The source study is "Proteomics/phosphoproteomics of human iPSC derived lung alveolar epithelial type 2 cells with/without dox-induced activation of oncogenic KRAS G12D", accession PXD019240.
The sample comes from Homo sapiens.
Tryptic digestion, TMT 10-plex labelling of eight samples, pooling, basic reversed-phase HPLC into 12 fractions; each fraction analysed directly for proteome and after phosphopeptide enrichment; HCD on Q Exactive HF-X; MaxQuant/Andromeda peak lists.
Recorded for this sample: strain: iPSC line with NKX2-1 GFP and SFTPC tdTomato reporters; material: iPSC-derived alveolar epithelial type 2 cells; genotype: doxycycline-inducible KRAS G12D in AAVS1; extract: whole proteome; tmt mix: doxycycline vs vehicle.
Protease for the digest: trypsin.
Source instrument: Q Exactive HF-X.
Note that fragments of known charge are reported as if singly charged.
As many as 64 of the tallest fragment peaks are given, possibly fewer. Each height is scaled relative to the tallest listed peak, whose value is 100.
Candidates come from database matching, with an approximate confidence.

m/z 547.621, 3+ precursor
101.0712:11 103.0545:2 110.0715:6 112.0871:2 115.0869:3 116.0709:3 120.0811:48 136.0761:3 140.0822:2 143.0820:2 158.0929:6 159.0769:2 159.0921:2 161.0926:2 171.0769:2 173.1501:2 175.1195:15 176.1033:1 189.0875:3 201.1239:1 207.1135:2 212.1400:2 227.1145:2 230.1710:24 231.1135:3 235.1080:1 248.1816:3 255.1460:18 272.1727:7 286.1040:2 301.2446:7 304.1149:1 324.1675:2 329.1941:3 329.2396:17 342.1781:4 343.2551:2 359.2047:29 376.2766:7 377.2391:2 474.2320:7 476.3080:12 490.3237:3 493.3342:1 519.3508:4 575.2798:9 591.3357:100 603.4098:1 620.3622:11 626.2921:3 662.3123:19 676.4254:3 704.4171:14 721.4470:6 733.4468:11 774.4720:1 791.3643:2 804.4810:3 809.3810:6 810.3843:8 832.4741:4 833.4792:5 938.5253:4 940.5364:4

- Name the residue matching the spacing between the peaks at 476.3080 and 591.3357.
  Gap of 115.0277 observed, consistent with residue mass 115.0269 for aspartate (D).

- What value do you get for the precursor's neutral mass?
  1639.841 Da = 3 × (m/z − 1.00728).

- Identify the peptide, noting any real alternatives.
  {"(tmt)-VFDLQFSTDSPR": 0.99}

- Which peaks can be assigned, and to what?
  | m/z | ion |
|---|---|
| 175.1195 | y1 |
| 272.1727 | y2 |
| 359.2047 | y3 |
| 474.2320 | y4 |
| 575.2798 | y5 |
| 662.3123 | y6 |
| 809.3810 | y7 |
| 329.2396 | b1 |
| 476.3080 | b2 |
| 591.3357 | b3 |
| 704.4171 | b4 |
| 832.4741 | b5 |
| 158.0929 | y1-NH3 |
| 255.1460 | y2-NH3 |
| 342.1781 | y3-NH3 |
| 791.3643 | y7-H2O |
| 301.2446 | a1 |
| 676.4254 | a4 |
| 804.4810 | a5 |
| 161.0926 | internal ST-CO |
| 171.0769 | internal ST-H2O |
| 189.0875 | internal ST |
| 207.1135 | internal FS-CO |
| 235.1080 | internal FS |
| 286.1040 | internal STD-H2O |
| 304.1149 | internal STD |
| 101.0712 | Q immonium |
| 112.0871 | R-NH3 immonium |
| 120.0811 | F immonium |
| 230.1710 | cleaved tag |

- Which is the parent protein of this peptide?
  Condensin complex subunit 2 (NCAPH, Q15003), residues 72 to 83.